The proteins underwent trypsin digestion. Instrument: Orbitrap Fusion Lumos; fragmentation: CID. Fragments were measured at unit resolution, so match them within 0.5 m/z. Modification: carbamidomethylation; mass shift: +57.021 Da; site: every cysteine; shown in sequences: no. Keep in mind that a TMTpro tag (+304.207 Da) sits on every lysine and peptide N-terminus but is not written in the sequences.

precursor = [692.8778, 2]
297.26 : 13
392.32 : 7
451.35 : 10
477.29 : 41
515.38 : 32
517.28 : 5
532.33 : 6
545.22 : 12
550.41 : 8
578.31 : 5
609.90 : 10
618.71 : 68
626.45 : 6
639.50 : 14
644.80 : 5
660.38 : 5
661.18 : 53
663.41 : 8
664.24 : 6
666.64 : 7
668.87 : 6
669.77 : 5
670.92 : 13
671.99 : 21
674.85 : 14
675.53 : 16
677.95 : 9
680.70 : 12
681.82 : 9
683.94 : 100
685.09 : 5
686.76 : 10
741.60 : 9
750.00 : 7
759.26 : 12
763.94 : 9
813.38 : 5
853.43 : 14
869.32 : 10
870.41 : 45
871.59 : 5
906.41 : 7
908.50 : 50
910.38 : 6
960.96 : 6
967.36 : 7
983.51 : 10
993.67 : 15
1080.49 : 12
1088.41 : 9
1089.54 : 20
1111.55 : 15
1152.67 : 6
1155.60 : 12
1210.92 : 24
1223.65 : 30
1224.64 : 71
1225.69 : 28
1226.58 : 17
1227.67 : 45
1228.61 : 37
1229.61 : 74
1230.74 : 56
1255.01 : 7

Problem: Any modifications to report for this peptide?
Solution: Negative.

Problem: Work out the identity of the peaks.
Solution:
- 532.33: y6
- 759.26: y9 +GGL
- 906.41: y10 +F
- 993.67: y11 +S
- 392.32: b1 +S
- 626.45: b3 +SF
- 853.43: b6 +GGL
- 910.38: b7 +G
- 1111.55: b10 +GGS
- 1210.92: b11 +V
- 451.35: a2
- 683.94: parent-H2O++

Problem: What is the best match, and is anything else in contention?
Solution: SSFGGLGGGSVR
Posterior probability: 0.99
Could also be: -

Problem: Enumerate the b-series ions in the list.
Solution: b1, b3, b6, b7, b10 and b11.